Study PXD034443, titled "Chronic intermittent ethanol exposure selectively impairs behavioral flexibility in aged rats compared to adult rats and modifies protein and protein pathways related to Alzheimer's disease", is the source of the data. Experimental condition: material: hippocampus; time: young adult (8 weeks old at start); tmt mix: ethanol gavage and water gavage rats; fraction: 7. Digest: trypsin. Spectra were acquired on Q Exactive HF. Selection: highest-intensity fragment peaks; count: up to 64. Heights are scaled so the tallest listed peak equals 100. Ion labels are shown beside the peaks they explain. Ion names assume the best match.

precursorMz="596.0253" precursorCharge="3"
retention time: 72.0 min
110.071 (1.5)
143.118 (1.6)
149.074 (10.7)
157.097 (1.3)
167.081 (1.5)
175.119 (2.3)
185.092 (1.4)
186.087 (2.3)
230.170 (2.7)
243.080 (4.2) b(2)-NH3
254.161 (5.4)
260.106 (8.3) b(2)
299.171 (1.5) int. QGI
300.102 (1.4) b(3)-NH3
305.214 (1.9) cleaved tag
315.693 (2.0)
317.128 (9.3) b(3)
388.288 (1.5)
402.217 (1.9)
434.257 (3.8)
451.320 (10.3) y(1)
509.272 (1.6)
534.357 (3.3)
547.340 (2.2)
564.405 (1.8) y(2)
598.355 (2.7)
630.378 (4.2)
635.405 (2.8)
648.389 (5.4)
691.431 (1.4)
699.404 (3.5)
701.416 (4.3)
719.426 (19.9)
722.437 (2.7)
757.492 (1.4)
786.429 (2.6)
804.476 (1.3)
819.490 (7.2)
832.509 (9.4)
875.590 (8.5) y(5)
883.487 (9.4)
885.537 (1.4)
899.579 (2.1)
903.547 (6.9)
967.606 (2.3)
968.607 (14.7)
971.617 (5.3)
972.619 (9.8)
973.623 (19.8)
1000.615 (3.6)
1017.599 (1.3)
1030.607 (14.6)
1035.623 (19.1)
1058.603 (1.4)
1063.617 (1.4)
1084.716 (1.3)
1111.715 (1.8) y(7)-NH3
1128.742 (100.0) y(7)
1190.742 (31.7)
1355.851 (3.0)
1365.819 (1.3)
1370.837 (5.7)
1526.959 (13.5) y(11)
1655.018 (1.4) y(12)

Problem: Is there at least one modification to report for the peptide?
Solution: Yes. Reportable: a TMTpro tag on K13.

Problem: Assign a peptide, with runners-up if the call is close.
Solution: MQGILDPRPTIIK(+304.21) (99%)

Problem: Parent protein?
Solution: Gephyrin (Gphn, Q03555), residues 678 to 690.